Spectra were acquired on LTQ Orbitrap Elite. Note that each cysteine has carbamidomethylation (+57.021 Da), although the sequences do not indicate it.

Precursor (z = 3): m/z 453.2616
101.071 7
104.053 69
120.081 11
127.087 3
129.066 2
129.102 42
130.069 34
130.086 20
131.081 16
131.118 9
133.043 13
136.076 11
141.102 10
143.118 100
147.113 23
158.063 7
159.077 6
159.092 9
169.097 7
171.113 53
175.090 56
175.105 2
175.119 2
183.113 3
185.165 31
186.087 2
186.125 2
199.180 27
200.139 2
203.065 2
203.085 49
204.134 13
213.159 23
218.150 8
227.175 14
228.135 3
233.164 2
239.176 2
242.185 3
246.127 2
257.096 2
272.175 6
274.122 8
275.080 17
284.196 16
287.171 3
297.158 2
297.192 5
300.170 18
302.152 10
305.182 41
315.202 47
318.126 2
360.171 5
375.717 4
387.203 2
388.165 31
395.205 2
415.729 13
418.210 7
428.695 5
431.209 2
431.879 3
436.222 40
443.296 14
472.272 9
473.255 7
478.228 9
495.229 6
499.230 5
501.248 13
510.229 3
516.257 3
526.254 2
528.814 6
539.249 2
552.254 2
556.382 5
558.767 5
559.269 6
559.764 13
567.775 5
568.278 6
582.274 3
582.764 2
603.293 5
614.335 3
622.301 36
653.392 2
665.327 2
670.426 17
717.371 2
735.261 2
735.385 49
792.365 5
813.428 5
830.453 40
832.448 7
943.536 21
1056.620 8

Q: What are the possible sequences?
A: MAVLLCNLKPAK - confident

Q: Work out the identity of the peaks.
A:
immonium M	104.053
y1-H2O	129.102
y1-NH3	130.086
immonium C(cam)	133.043
y1	147.113
a2	175.090
y2-H2O	200.139
b2	203.085
y2	218.150
int(AVL)	284.196
y3-H2O	297.192
b3	302.152
y3	315.202
int(LLC)	387.203
int(LCN)	388.165
y7 2+	415.729
y4	443.296
y8 2+	472.272
int(LLCN)	501.248
int(CNLK)	516.257
y9 2+	528.814
y5	556.382
y6-NH3	653.392
y6	670.426
y7-NH3	813.428
y7	830.453
y8	943.536
y9	1056.620